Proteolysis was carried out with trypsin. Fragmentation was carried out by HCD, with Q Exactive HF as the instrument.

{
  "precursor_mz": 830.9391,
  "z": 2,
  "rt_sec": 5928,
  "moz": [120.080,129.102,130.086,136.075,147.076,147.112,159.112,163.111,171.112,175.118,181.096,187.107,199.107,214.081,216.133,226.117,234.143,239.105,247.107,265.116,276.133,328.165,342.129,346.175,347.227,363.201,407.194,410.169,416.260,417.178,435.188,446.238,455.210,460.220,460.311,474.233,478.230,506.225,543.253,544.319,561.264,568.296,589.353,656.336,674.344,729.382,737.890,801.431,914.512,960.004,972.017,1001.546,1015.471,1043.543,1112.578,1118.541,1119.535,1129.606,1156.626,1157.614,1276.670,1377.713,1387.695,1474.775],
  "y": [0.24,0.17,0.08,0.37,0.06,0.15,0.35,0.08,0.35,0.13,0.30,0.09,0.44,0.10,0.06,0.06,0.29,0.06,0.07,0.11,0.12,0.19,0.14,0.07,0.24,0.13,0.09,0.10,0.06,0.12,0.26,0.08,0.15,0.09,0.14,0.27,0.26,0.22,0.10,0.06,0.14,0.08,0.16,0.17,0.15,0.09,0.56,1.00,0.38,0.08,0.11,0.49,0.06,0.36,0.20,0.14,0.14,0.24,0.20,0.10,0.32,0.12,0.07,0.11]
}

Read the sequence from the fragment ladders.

Charge 2+ and m/z 830.9391 put the neutral mass of the precursor at 1659.864 Da.

y series | from C-terminus | start H2O + H+ (19.018):
y1 147.112: +128.094 = K
y2 234.143: +87.031 = S
y3 347.227: +113.084 = L/I
y4 460.311: +113.084 = L/I
y5 589.353: +129.042 = E
y7 801.431: +212.078 = a gap consistent with D + P
y8 914.512: +113.081 = L/I
y9 1001.546: +87.034 = S
y10 1129.606: +128.060 = Q
y11 1276.670: +147.064 = F
y12 1377.713: +101.043 = T
y13 1474.775: +97.062 = P
The last y ion falls 186.10 short of MH+, which corresponds to a gap consistent with W, or S + V

What the steps support is <186.10>PTFQSL<212.078>ELLSK; they leave the rest open. Mass does not tell L from I, so L stands for either.

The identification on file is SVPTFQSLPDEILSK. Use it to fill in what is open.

186.10: SV, 186.100 by calculation
212.078: PD, 212.080 by calculation
Whole peptide: calculated 1659.872 Da, measured 1659.864.

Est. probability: 99%
Labelled peaks:
* 120.080 = Imm-F
* 129.102 = y1-18
* 130.086 = y1-17
* 147.112 = y1
* 159.112 = a2
* 171.112 = PT-28 internal
* 181.096 = PT-18 internal
* 187.107 = b2
* 199.107 = PT internal
* 216.133 = y2-18
* 234.143 = y2
* 276.133 = FQ internal
* 328.165 = PTF-18 internal
* 342.129 = PDE internal
* 346.175 = PTF internal
* 347.227 = y3
* 455.210 = LPDE internal
* 460.311 = y4
* 474.233 = PTFQ internal
* 561.264 = PTFQS internal
* 568.296 = PDEIL internal
* 589.353 = y5
* 674.344 = PTFQSL internal
* 729.382 = y13-17(2+)
* 737.890 = y13(2+)
* 801.431 = y7
* 914.512 = y8
* 1001.546 = y9
* 1112.578 = y10-17
* 1129.606 = y10
* 1276.670 = y11
* 1377.713 = y12
* 1474.775 = y13